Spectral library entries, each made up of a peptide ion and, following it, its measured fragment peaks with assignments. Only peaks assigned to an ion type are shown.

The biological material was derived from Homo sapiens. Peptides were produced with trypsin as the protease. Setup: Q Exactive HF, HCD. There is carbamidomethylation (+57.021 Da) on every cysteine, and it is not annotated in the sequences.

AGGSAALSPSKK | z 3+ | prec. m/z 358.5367
84.081	52	Imm-K-17
86.097	100	Imm-L/I
101.071	33	a2
129.066	46	b2
129.102	86	y1-18
130.086	24	y1-17
147.113	82	y1
184.072	15	int(GGS-18)
185.092	16	int(SP)
202.082	19	int(GGS)
216.135	18	int(SK)
230.150	22	y4(2+)
255.110	22	b4-18
273.119	15	b4
273.666	11	y5(2+)
275.208	17	y2
313.187	28	int(PSK)
326.146	22	b5-18
344.157	23	b5
362.240	19	y3
397.183	21	b6-18
400.220	14	int(SPSK)
401.248	12	y8(2+)
415.193	17	b6
459.293	91	y4
501.783	11	y11(2+)
546.325	81	y5
659.410	53	y6
730.445	50	y7
801.482	16	y8
Conf.: 0.99

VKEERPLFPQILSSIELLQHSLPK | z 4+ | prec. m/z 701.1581
226.119	47	int(PQ)
226.155	20	y2-18
228.170	20	b2
244.166	100	y2
339.204	27	b3-18
444.283	26	y4
500.285	26	b8(2+)
581.341	46	y5
601.687	25	y16(3+)
612.840	64	b10(2+)
669.383	50	b11(2+)
676.384	38	y12(2+)
709.400	49	y6
725.922	25	b12(2+)
732.926	25	y13(2+)
803.950	23	b14-18(2+)
804.456	27	b14-18(2+)+i
822.483	66	y7
852.489	22	b7
858.819	28	y22(3+)
934.019	25	b16(2+)
935.565	52	y8
971.568	31	a8
999.560	93	b8
1064.611	68	y9
1224.674	33	b10
1264.725	21	y11
1351.762	43	y12
Conf.: 0.99

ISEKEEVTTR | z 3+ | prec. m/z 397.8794
84.045	7	Imm-E-18
84.081	19	Imm-K-17
86.097	100	Imm-L/I
102.055	4	Imm-E
173.129	9	a2
175.119	10	y1
201.123	5	b2
377.214	5	y3
431.735	6	y7(2+)
476.283	4	y4
539.771	8	y9(2+)
605.327	6	y5
734.369	13	y6
862.455	4	y7
Conf.: 0.99

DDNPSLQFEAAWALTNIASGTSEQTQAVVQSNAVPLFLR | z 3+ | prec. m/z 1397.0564
288.204	5	y2
435.272	5	y3
624.259	3	b6-18
645.409	100	y5
744.479	11	y6
815.520	5	y7
917.408	4	b8
929.559	8	y8
1016.591	16	y9
1117.491	5	b10
1127.617	3	y10-17
1144.651	23	y10
1170.514	4	b11-18
1171.507	4	b11-17
1188.520	10	b11
1243.720	30	y11
1342.792	13	y12
1374.601	7	b12
1413.827	11	y13
1428.630	3	b13-17
1445.635	6	b13
1541.882	5	y14
1558.720	3	b14
1642.933	7	y15
1659.785	3	b15
1987.057	3	y18
2145.139	4	y20
2232.187	3	y21
Conf.: 0.90